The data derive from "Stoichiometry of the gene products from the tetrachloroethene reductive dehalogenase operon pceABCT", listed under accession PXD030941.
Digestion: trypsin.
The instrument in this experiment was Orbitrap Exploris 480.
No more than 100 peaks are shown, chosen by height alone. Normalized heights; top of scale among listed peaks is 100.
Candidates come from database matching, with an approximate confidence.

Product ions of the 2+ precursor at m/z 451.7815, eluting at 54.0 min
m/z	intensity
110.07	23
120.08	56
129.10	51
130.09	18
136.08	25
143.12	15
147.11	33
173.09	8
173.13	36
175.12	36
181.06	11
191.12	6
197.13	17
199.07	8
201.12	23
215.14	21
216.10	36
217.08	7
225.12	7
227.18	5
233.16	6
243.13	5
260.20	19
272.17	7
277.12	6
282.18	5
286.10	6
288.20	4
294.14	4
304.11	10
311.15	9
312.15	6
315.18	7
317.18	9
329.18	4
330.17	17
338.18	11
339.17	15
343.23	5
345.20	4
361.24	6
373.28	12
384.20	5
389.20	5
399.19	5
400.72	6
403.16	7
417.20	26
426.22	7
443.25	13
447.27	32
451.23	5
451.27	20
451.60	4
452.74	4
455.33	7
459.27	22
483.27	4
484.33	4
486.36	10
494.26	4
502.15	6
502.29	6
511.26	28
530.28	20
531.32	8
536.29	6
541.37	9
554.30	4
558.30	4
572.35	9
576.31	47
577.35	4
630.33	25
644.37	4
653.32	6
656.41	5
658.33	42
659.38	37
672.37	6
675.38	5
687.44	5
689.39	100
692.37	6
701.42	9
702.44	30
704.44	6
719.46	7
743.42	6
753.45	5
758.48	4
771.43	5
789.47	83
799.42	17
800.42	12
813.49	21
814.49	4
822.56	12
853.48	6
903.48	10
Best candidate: ISSEILIK
ID confidence: near certain
Modified residues: none
Molecular formula: C41H75N9O13
Share of listed intensity explained: 30%
Cleavages seen: 6 of 7
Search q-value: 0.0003
Stretches of unproven order: S3-E4
Peak labels:
129.10 y1-H2O
130.09 y1-NH3
147.11 y1
173.13 a2
201.12 b2
260.20 y2
286.10 int(SSE-H2O)
304.11 int(SSE)
312.15 int(SEI-H2O)
330.17 int(SEI)
373.28 y3
389.20 a4
399.19 b4-H2O
417.20 b4
443.25 int(SEIL)
486.36 y4
502.29 a5
530.28 b5
702.44 y6
789.47 y7